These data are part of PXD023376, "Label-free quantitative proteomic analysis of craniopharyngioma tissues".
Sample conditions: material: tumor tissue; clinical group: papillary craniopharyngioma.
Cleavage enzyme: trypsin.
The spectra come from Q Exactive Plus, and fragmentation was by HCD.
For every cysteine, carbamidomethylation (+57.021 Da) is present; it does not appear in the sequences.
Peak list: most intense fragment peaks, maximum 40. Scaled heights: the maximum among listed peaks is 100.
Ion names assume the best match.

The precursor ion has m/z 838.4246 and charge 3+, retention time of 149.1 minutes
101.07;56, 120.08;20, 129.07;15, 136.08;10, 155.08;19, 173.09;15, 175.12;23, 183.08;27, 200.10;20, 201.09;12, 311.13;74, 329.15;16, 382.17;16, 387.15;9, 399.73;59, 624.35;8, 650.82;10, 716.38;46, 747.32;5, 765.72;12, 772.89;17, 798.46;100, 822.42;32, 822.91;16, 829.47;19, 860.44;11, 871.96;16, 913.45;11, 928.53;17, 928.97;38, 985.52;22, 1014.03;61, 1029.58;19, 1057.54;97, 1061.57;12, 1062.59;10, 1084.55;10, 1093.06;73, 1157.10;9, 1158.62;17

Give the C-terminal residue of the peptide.
Arginine, written R.

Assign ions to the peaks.
101.07 imm Q
173.09 a2
175.12 y1
183.08 b2-H2O
200.10 internal-AQ
201.09 b2
311.13 b3-H2O
329.15 b3
382.17 b4-H2O
399.73 y6++
624.35 internal-PEQLR
650.82 y12++
772.89 y14++
798.46 y6
822.42 y15++
871.96 y16++
928.97 y17++
985.52 y18++
1014.03 y19++
1057.54 y20++
1084.55 y21-NH3++
1093.06 y21++
1157.10 y22++

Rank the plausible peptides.
EAQASGLNVVMLGMAGADPEQLRR
P(correct): 99%
Probable co-eluting peptide: GAEEMETVIPVDVMR (2+, m/z 838.40): b2 129.07, b4 387.15, y6 716.38, y8 928.53, y9 1029.58, y10 1158.62